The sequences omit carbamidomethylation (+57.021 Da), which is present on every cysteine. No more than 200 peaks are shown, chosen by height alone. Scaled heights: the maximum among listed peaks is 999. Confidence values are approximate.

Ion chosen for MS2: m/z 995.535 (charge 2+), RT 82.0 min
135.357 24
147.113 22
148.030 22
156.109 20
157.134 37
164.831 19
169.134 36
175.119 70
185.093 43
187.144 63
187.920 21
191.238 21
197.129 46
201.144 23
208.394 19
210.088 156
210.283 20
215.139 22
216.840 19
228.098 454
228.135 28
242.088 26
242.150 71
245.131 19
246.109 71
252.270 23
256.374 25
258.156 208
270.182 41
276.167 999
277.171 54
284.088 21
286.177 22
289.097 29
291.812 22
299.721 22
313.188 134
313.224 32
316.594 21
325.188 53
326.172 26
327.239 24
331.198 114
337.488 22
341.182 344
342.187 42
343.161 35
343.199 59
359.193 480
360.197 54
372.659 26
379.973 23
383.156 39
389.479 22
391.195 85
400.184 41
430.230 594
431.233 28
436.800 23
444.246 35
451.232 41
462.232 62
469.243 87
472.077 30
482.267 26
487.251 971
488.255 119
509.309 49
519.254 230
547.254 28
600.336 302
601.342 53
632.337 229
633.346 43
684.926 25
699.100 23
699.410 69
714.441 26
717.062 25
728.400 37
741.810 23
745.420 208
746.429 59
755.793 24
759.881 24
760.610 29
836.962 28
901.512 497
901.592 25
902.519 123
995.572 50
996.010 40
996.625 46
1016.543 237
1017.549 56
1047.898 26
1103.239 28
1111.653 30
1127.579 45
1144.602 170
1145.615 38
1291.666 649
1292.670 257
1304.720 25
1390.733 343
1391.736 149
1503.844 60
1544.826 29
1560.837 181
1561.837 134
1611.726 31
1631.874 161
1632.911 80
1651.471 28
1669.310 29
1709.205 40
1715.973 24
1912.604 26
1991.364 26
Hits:
* [+43.0058]-TTIAGLVFQDGVILGADTR: very high, 99%
PTMs: carbamylation on the N-terminus
Intensity explained: 80%
Species: Homo sapiens
Stretches of unproven order: T1-T2, G11-V12
Explained peaks: 175.119 (y(1)), 187.144 (internal TI-28), 197.129 (internal TI-18), 215.139 (internal TI), 228.098 (b(2)-18), 242.150 (internal IAG), 246.109 (b(2)), 258.156 (y(2)-18), 270.182 (internal GLV), 276.167 (y(2)), 277.171 (y(2)+i), 286.177 (internal TIA), 331.198 (a(3)), 341.182 (b(3)-18), 342.187 (b(3)-18+i), 343.199 (internal TIAG), 359.193 (b(3)), 360.197 (b(3)+i), 391.195 (y(3)), 400.184 (internal QDGV), 430.230 (b(4)), 431.233 (b(4)+i), 462.232 (y(4)), 469.243 (b(5)-18), 487.251 (b(5)), 488.255 (b(5)+i), 519.254 (y(5)), 600.336 (b(6)), 601.342 (b(6)+i), 632.337 (y(6)), 633.346 (y(6)+i), 699.410 (b(7)), 728.400 (y(7)-17), 745.420 (y(7)), 746.429 (y(7)+i), 901.512 (y(9)), 902.519 (y(9)+i), 1016.543 (y(10)), 1017.549 (y(10)+i), 1127.579 (y(11)-17), 1144.602 (y(11)), 1291.666 (y(12)), 1292.670 (y(12)+i), 1390.733 (y(13)), 1391.736 (y(13)+i), 1560.837 (y(15)), 1561.837 (y(15)+i), 1631.874 (y(16))

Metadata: The sample analysed here came from Homo sapiens. The sample: clinical group: histologically normal; time: adult; material: monocytes; extract: basic reversed-phase peptide fractionation; method: basic reversed-phase fractionation, LTQ Orbitrap Elite; fraction: 03. The peptide ions were fragmented by HCD.